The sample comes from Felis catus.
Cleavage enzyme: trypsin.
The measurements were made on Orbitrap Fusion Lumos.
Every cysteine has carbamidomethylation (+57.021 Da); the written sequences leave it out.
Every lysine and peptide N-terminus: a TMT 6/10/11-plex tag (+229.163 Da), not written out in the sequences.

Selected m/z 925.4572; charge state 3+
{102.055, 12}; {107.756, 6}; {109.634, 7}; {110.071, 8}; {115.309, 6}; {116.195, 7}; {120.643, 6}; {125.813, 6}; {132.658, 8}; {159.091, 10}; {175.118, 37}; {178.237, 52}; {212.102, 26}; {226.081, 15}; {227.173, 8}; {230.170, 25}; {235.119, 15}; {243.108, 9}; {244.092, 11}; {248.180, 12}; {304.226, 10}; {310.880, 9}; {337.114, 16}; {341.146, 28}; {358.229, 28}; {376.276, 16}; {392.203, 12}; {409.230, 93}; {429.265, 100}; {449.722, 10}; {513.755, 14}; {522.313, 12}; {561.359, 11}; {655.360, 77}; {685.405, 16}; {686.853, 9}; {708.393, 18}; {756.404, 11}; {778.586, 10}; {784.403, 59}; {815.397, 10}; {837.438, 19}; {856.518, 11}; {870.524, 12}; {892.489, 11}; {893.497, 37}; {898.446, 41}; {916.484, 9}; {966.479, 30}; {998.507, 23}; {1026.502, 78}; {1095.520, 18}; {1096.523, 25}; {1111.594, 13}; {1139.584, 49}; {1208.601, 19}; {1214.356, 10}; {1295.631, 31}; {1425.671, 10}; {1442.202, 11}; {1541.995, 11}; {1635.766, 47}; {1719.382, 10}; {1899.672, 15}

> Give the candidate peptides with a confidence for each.
QAPEENQLPNESLEEEWIPHR (prob. 99%)

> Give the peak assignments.
b2 at 429.27 | y3 at 409.23 | b7 at 1026.50 | b4 at 655.36 | b5 at 784.40 | b8 at 1139.58 | y13 at 1635.77 | b6 at 898.45 | y1 at 175.12 | y10 at 1295.63 | y7 at 966.48 | int. PNE at 341.15 | b1 at 358.23 | int. PN at 212.10 | cleaved tag at 230.17 | a7 at 998.51 | y9 at 1208.60 | y6 at 837.44 | y5 at 708.39 | y8 at 1095.52 | int. PH at 235.12 | int. EN-H2O at 226.08 | a8 at 1111.59 | E immonium at 102.06 | y4 at 522.31 | y3-NH3 at 392.20 | int. EN at 244.09 | a5 at 756.40 | W immonium at 159.09 | int. NQ at 243.11 | H immonium at 110.07

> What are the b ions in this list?
b1, b2, b4, b5, b6, b7 and b8.

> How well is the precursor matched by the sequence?
Calculation gives m/z 925.4576, hence an error of -0.5 ppm.